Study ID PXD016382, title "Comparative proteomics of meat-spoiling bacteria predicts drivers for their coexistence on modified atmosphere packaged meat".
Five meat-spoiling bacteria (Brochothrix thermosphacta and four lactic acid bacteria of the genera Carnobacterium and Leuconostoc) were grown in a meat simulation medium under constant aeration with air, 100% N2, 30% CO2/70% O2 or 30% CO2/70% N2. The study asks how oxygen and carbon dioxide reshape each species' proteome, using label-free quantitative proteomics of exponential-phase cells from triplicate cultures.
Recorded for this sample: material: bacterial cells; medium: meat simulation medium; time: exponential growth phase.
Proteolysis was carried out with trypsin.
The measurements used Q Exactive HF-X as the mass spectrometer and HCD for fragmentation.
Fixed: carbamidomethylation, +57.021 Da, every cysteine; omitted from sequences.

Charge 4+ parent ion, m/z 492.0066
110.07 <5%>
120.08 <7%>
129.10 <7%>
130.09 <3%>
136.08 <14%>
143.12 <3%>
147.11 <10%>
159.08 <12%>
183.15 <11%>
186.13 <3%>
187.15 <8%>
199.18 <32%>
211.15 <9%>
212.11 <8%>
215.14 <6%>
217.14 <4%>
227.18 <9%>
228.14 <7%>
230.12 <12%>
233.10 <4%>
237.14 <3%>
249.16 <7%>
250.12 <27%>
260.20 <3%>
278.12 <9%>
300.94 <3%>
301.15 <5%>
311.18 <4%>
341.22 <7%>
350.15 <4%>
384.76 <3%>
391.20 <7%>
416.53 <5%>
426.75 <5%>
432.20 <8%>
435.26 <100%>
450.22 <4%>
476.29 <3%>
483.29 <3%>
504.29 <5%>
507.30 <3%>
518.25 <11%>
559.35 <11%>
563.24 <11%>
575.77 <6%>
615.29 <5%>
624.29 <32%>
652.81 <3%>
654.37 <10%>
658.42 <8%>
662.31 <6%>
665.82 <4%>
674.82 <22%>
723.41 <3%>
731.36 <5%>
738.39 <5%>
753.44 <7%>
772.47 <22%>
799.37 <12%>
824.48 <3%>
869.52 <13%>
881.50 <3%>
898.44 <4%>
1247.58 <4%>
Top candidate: LLNYITPDHVHVMMN(-nh3)GK, favoured, 75%; or something unlisted, outside chance, 25%
Observed mass: 1963.997 Da
Peaks accounted for:
mz,ion
199.18,a2
624.29,y11++
674.82,y12++
136.08,Y immonium
799.37,y7
518.25,y9++
563.24,y5
147.11,y1
227.18,b2
432.20,y4
129.10,y1-H2O
341.22,b3
391.20,LNY internal
575.77,y10++
662.31,y6
110.07,H immonium
615.29,y11-H2O++
504.29,b4
731.36,y13++
416.53,y11+++
301.15,y3
898.44,y8
665.82,y12-H2O++
1247.58,y11
350.15,PDH internal
450.22,y12+++
130.09,y1-NH3
476.29,a4
186.13,y2-H2O